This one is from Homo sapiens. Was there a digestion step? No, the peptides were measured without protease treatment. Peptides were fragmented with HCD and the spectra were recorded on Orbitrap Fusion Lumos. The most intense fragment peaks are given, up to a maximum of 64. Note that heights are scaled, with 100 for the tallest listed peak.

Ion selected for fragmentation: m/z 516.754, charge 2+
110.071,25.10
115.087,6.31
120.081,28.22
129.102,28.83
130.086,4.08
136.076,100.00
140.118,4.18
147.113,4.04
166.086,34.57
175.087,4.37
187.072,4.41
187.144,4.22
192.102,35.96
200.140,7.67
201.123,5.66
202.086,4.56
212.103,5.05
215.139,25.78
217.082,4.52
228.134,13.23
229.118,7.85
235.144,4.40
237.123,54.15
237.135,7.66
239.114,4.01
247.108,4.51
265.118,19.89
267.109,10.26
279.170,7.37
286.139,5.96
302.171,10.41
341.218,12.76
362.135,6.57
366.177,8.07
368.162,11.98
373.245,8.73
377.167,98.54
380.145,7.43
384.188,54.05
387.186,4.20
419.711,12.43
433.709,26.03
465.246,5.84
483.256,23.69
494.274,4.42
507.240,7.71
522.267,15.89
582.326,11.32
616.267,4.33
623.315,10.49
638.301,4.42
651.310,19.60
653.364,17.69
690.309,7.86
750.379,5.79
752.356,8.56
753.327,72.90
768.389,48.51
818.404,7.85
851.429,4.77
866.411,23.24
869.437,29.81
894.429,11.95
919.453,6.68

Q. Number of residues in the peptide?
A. It has 9 residues.

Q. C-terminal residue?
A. V (valine).

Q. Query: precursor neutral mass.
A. 1031.493 Da [(m/z − 1.00728) × 2].

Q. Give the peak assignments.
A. 384.188: y3 +HEV, 483.256: y4 +V, 582.326: y5 +V, 653.364: y6 +A, 768.389: y7 +D, 869.437: y8 +T, 265.118: b2 +YT, 380.145: b3 +D, 229.118: y2-H2O, 366.177: y3-H2O, 465.246: y4-H2O, 750.379: y7-H2O, 851.429: y8-H2O, 247.108: b2-H2O, 362.135: b3-H2O, 237.123: a2, 286.139: int DAV, 387.186: int TDAV, 110.071: H immonium, 136.076: Y immonium

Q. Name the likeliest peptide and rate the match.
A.
#1 YTDAVVHEV - 99%

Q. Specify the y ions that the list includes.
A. y3, y4, y5, y6, y7 and y8.

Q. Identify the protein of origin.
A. Cytochrome P450 2C9 (CYP2C9, P11712), residues 347 to 355 (not unique: other genes encoding it, 1).